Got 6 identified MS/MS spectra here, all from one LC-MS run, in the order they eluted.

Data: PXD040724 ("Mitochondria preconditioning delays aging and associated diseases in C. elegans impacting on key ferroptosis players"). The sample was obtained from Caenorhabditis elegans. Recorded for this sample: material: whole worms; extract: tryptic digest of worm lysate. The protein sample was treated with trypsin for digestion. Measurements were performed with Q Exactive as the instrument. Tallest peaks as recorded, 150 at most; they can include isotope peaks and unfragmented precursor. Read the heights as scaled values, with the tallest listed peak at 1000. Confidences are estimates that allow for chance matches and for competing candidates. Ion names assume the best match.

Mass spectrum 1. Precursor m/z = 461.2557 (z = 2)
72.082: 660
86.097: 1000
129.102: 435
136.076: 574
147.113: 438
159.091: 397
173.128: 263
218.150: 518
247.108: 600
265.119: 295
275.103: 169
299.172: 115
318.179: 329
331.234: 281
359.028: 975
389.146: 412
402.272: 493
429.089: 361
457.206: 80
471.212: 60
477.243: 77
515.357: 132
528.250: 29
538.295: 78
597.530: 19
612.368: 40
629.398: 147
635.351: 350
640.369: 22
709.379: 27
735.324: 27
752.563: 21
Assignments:
L/I immonium: 86.10
y1-H2O: 129.10
Y immonium: 136.08
y1: 147.11
y2: 218.15
a2: 265.12
b2-H2O: 275.10
NLA internal: 299.17
y3: 331.23
b3-H2O: 389.15
y4: 402.27
y5: 515.36
y6-NH3: 612.37
y6: 629.40
Matches:
* EYNLALAK	secure, 99%
Modifications: none | Matched intensity: 54% | Backbone bonds with an ion: 6 of 7 | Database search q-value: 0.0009 | Protein match: Staphylococcal nuclease domain-containing protein 1 (tsn-1, Q19328)

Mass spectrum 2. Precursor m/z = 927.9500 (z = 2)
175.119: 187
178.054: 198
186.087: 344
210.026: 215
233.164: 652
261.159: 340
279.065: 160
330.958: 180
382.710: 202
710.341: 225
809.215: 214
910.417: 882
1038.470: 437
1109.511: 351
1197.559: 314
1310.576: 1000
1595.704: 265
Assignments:
y1: 175.12
GQ internal: 186.09
a2: 233.16
b2: 261.16
y7: 910.42
y8: 1038.47
y9: 1109.51
y11: 1310.58
Matches:
* FIGQVNSAQGNC[Carbamidomethyl]LYQR	probable, 90%
Modifications: carbamidomethylation on C12 | Matched intensity: 68% | Backbone bonds with an ion: 6 of 15 | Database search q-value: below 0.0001 | Protein match: CUB domain-containing protein (CELE_H34I24.2, O76672)

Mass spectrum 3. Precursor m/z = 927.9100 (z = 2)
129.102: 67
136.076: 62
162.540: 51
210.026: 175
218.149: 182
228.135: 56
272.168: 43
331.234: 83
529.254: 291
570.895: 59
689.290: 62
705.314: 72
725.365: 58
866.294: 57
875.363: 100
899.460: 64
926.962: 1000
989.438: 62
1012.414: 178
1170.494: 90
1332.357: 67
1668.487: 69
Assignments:
Y immonium: 136.08
b3: 228.14
y4: 529.25
y5: 689.29
y6: 875.36
y7: 1012.41
y9: 1170.49
Matches:
* AVGFYFSAHWC[Carbamidomethyl]PPC[Carbamidomethyl]R	probable, 90%
Modifications: carbamidomethylation on C11 and carbamidomethylation on C14 | Matched intensity: 28% | Backbone bonds with an ion: 6 of 14 | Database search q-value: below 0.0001 | Protein match: protein-disulfide reductase (C32D5.8, Q65ZJ7)

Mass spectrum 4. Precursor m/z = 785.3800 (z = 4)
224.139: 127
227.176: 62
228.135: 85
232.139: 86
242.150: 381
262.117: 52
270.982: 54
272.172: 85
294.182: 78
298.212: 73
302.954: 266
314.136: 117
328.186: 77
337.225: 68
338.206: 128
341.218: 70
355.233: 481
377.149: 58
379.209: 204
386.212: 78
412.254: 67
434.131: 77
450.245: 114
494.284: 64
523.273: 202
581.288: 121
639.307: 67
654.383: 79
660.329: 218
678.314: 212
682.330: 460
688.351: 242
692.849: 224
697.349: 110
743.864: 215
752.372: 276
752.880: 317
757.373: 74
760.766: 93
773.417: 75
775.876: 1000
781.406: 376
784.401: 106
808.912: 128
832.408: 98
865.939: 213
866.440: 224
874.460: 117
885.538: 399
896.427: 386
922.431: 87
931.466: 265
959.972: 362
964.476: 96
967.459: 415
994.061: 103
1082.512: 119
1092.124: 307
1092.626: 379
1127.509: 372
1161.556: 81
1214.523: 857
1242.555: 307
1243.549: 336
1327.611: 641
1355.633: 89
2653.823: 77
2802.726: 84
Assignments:
y2: 272.17
b3-H2O: 314.14
IQV internal: 341.22
y3: 386.21
y4: 523.27
y9^2: 581.29
y5: 660.33
y11^2: 688.35
b7-H2O: 697.35
y12-NH3^2: 743.86
y12^2: 752.37
y12^2 iso1: 752.88
y6: 773.42
y13^2: 808.91
y14^2: 865.94
y14^2 iso1: 866.44
y7: 874.46
y15^2: 931.47
y16^2: 959.97
Matches:
* ETTINGVNFDEGMNIQVDTWTLHHNPR	probable, 90%
Modifications: none | Matched intensity: 25% | Backbone bonds with an ion: 13 of 26 | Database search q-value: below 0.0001 | Protein match: Putative cytochrome P450 CYP13A6 (cyp-13A6, Q27515)
Likely co-fragmented peptide: QLLSC[Carbamidomethyl]ADVTMAFGR, charge 2, m/z 784.88; its peaks: y2 232.14, b2 242.15, b3 355.23, y3 379.21, y4 450.25, y6 682.33, y7 781.41, y8 896.43, y9 967.46, y11 1214.52, y12 1327.61

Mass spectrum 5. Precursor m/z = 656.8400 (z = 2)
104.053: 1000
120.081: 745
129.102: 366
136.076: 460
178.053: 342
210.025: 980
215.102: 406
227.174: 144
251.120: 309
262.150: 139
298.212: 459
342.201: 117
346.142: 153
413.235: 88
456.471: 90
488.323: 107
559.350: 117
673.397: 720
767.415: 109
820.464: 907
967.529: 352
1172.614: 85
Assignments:
M immonium: 104.05
F immonium: 120.08
b2: 215.10
LI internal: 227.17
y2: 262.15
ALI internal: 298.21
b3: 346.14
y4: 488.32
y5: 559.35
y6: 673.40
y7: 820.46
y8: 967.53
Matches:
* VDMFFNALISR	secure, 99%
Modifications: none | Matched intensity: 64% | Backbone bonds with an ion: 7 of 10 | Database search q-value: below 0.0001 | Protein match: UNC-45 (unc-45, G5EG62)

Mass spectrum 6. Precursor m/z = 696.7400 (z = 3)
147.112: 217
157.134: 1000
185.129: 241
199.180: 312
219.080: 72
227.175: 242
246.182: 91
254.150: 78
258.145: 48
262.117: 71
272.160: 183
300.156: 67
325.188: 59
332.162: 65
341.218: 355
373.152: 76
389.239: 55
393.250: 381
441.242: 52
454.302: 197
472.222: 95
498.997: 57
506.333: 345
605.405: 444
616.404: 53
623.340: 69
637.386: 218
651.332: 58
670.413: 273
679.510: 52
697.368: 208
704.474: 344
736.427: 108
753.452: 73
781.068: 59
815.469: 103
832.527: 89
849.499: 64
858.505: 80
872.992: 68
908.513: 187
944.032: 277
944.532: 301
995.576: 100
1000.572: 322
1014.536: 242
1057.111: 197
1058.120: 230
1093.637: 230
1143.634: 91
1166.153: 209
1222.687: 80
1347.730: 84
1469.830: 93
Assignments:
y1: 147.11
AL-CO internal: 157.13
AL internal: 185.13
a2: 199.18
b2: 227.18
y2: 246.18
FN internal: 262.12
LDA internal: 300.16
b3: 341.22
y3: 393.25
NQVV internal: 441.24
b4: 454.30
y4: 506.33
y5: 605.41
y6: 704.47
b7-NH3: 736.43
b7: 753.45
y7: 832.53
b8-NH3: 849.50
b9: 995.58
y9: 1093.64
y10: 1222.69
Matches:
* LLNLLDALEFNQVVIFVK	secure, 99%
Modifications: none | Matched intensity: 54% | Backbone bonds with an ion: 13 of 17 | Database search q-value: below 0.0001 | Protein match: Spliceosome RNA helicase DDX39B homolog (hel-1, Q18212)